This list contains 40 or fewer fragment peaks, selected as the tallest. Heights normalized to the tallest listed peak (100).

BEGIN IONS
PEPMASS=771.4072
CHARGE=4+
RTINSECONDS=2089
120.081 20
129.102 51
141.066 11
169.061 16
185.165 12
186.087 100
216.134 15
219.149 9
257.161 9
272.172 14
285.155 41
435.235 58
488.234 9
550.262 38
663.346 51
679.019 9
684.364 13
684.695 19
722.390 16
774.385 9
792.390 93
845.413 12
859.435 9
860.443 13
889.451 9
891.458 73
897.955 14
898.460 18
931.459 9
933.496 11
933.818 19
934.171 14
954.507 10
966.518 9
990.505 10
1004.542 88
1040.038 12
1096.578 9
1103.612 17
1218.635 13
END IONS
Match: ANVFSKPDFQKEAQKNFVLVELDYPR (probable, 90%)
Modifications: none
Chemical formula: C142H216N36O41
Share of listed intensity explained: 73%
Cleavages seen: 12 of 25
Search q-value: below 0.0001
Species: Akkermansia muciniphila
Observed mass: 3081.600 Da
Stretches of unproven order: A1-N2, F4-K6, P7-D8, F9-F17, P25-R26
Ions assigned:
- 120.08: imm(F)
- 169.06: b2-NH3
- 186.09: b2
- 216.13: int SK
- 257.16: a3
- 272.17: y2
- 285.16: b3
- 435.24: y3
- 550.26: y4
- 663.35: y5
- 774.39: y6-H2O
- 792.39: y6
- 859.44: b8
- 891.46: y7
- 933.50: y23^3
- 966.52: y24^3
- 990.51: b17^2
- 1004.54: y8
- 1040.04: b18^2
- 1096.58: b19^2
- 1103.61: y9
- 1218.64: y20^2

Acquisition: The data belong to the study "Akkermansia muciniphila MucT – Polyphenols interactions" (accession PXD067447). Sample origin: Akkermansia muciniphila ATCC BAA-835. Experimental condition: strain: MucT (ATCC BAA-835); material: cells; medium: basal medium; treatment: vehicle control; time: 21 h. Peptides were produced with trypsin as the protease. Peptides were fragmented with HCD and the spectra were recorded on Orbitrap Exploris 480.